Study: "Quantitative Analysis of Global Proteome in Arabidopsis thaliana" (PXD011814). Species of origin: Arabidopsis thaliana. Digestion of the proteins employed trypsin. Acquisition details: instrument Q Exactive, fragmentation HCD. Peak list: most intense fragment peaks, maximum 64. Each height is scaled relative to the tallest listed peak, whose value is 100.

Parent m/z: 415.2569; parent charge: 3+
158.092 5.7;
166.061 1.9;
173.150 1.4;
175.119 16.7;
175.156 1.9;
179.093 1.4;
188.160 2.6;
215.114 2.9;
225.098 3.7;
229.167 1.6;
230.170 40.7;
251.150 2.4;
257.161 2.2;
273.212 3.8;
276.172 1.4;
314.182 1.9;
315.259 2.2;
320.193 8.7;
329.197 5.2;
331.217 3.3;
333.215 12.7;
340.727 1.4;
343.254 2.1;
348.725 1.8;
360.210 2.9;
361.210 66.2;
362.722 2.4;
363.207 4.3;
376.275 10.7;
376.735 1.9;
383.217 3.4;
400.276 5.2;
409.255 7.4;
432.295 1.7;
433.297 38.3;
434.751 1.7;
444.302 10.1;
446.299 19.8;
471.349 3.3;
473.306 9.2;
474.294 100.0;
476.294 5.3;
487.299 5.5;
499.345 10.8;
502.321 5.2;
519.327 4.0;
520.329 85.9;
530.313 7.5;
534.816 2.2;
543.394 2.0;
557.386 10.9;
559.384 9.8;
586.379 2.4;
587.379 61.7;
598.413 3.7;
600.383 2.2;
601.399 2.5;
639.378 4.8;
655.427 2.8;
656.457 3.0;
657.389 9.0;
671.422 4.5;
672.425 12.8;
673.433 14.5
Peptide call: (tmt)-MILHSGK(tmt) (confidence 99%)
Precursor error: -2.8 ppm
Matched intensity: 72%
Bonds covered: 6 of 6
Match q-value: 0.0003
Neutral mass: 1242.749 Da
Residues the ladder does not order: none
Fragment assignments: 225.098 internal-HS; 230.170 tag ion; 251.150 internal-LH; 320.193 y4-H2O++; 329.197 y4++; 333.215 a1; 361.210 b1; 362.722 b4++; 376.275 y1; 376.735 y5-H2O++; 409.255 precursor-H2O+++; 433.297 y2; 434.751 b6++; 446.299 a2; 474.294 b2; 502.321 y3-H2O; 520.329 y3; 559.384 a3; 587.379 b3; 639.378 y4-H2O; 657.389 y4